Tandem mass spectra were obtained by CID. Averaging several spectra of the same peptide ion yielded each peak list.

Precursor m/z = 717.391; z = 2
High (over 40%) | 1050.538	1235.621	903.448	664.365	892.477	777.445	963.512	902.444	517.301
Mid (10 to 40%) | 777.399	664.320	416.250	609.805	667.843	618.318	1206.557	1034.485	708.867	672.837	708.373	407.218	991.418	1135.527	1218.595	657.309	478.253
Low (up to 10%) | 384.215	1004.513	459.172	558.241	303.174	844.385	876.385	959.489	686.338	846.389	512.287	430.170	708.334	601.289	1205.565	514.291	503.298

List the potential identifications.
VVGQSADLFTLQR (0.99)

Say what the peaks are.
303.174,y(2)
384.215,b(4)
416.250,y(3)
517.301,y(4)
609.805,y(11)-NH3++
618.318,y(11)++
657.309,b(7)
664.365,y(5)
667.843,y(12)++
708.373,precursor-H2O++
708.867,precursor-NH3++
777.445,y(6)
892.477,y(7)
963.512,y(8)
1050.538,y(9)
1218.595,y(11)-NH3
1235.621,y(11)

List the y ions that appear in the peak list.
y2, y3, y4, y5, y6, y7, y8, y9, y11 and y12.